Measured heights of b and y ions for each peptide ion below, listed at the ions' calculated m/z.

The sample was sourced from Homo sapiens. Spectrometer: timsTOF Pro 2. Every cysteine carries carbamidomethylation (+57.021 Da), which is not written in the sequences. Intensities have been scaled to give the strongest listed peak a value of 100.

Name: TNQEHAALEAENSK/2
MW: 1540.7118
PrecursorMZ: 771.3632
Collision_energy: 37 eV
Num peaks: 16
473.199 88 b4
548.267 33 y5
610.258 53 b5
677.310 42 y6
681.295 100 b6
752.332 45 b7
790.394 79 y7
861.431 58 y8
865.416 47 b8
932.468 58 y9
994.459 40 b9
1065.496 45 b10
1069.527 27 y10
1194.539 52 b11
1198.570 55 y11
1308.582 50 b12

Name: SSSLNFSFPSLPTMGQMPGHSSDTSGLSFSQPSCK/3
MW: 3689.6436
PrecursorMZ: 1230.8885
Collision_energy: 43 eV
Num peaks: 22
307.143 43 y2
375.187 53 b4
489.230 64 b5
491.228 43 y4
619.287 42 y5
636.299 61 b6
706.319 28 y6
707.319 47 y13++
723.331 28 b7
853.387 44 y7
870.399 100 b8
940.419 54 y8
1167.568 26 b11
1262.549 41 y24++
1264.621 5 b12
1411.133 41 y27++
1413.631 32 y13
1484.667 45 y28++
1496.709 49 b14
1528.183 45 y29++
1601.718 67 y30++
1658.739 32 y31++

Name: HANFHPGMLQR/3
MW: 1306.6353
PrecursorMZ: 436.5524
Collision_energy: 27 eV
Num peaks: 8
352.667 100 b6++
470.215 61 b4
547.302 26 y4
604.324 65 y5
607.274 49 b5
701.376 75 y6
838.435 20 y7
985.504 48 y8